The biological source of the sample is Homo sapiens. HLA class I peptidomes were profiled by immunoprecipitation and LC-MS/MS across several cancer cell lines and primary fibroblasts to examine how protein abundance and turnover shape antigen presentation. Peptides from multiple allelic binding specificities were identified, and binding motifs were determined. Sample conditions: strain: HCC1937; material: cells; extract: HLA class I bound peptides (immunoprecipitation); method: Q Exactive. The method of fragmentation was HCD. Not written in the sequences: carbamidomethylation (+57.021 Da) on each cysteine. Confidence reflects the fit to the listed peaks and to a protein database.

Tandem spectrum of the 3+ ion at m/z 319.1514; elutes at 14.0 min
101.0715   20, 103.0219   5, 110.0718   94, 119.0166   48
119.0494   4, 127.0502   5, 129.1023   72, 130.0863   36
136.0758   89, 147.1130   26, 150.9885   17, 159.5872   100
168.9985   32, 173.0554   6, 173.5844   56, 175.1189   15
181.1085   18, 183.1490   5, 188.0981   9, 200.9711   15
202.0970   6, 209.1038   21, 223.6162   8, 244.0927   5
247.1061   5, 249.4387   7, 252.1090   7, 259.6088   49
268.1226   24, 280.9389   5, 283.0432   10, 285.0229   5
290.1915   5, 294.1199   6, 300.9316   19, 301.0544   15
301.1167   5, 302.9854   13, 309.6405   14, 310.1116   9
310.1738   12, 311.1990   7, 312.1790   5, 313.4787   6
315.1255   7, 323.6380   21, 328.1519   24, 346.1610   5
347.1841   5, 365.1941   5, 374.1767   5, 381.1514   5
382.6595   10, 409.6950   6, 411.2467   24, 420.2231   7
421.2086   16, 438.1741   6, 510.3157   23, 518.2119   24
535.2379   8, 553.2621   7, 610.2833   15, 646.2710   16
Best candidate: HAHGDQYK
Certainty: secure, 99%
Modifications: none
Elemental formula: C41H58N14O13
Calculated mass: 954.4308 Da
Precursor error: +1.7 ppm
Explained intensity: 58%
Cleavages seen: 7 of 7
Precursor neutral mass: 954.432 Da
Residues the ladder does not order: none
Peaks accounted for:
101.0715   20 Imm-Q, 103.0219   5 n/a, 110.0718   94 Imm-H, 119.0166   48 n/a
119.0494   4 n/a, 127.0502   5 n/a, 129.1023   72 y1-H2O, 130.0863   36 y1-NH3
136.0758   89 Imm-Y, 147.1130   26 y1, 150.9885   17 n/a, 159.5872   100 n/a
168.9985   32 n/a, 173.0554   6 internal GD, 173.5844   56 b3++, 175.1189   15 n/a
181.1085   18 a2, 183.1490   5 n/a, 188.0981   9 n/a, 200.9711   15 n/a
202.0970   6 b4++, 209.1038   21 b2, 223.6162   8 n/a, 244.0927   5 internal DQ
247.1061   5 n/a, 249.4387   7 n/a, 252.1090   7 n/a, 259.6088   49 b5++
268.1226   24 n/a, 280.9389   5 n/a, 283.0432   10 n/a, 285.0229   5 n/a
290.1915   5 n/a, 294.1199   6 n/a, 300.9316   19 n/a, 301.0544   15 n/a
301.1167   5 internal GDQ, 302.9854   13 n/a, 309.6405   14 n/a, 310.1116   9 n/a
310.1738   12 y2, 311.1990   7 n/a, 312.1790   5 n/a, 313.4787   6 precursor-NH3+++
315.1255   7 b6-NH3++, 323.6380   21 b6++, 328.1519   24 b3-H2O, 346.1610   5 b3
347.1841   5 n/a, 365.1941   5 n/a, 374.1767   5 y6++, 381.1514   5 internal AHGD
382.6595   10 n/a, 409.6950   6 y7++, 411.2467   24 n/a, 420.2231   7 y3-H2O
421.2086   16 y3-NH3, 438.1741   6 internal HGDQ, 510.3157   23 n/a, 518.2119   24 b5
535.2379   8 n/a, 553.2621   7 y4, 610.2833   15 y5, 646.2710   16 b6